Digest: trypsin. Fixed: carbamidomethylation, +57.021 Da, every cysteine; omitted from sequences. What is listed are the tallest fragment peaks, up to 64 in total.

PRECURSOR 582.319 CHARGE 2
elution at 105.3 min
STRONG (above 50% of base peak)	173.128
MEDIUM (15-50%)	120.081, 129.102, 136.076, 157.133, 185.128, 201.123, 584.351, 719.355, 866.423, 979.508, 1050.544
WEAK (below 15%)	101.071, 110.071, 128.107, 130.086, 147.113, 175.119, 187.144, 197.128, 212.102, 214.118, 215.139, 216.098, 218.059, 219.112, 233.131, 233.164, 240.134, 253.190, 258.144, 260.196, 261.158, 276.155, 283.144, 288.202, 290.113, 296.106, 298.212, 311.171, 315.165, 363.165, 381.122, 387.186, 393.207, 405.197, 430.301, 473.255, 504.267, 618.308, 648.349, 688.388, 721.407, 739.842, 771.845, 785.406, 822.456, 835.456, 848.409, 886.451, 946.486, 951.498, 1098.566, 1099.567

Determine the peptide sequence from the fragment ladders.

From precursor m/z 582.319 and charge 2+, the neutral mass comes to 1162.623 Da.

y ions in order from the C-terminus, measured from water plus a proton (19.018):
y1 147.113: +128.095 = K
y2 276.155: +129.042 = E
y3 405.197: +129.042 = E
y4 504.267: +99.070 = V
y5 618.308: +114.041 = N
y6 719.355: +101.047 = T
y7 866.423: +147.068 = F
y8 979.508: +113.085 = L/I
y9 1050.544: +71.036 = A
Remaining mass between the last y ion and MH+: 113.09 = L/I

From the N-terminus, the b series, with one proton (1.007) as its origin:
b2 185.128: +184.121 = a gap (could be A + L/I, in either order)
b3 298.212: +113.084 = L/I

Peptide: IALFTNVEEK | calculated mass: 1162.623 Da. Caveat: nothing in these steps tells L from I.

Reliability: high
Fragment annotation:
b2	185.13
y7	866.42
a2	157.13
y6	719.36
immonium F	120.08
y9	1050.54
y8	979.51
y1-H2O	129.10
y1	147.11
internal-LF-CO	233.16
y3-H2O	387.19
y5	618.31
y2-H2O	258.14
y1-NH3	130.09
y3	405.20
y4	504.27
internal-TN	216.10
internal-LF	261.16
b3	298.21
y2	276.16
y7-H2O	848.41
internal-FTN	363.17
internal-NV	214.12
internal-TNV	315.17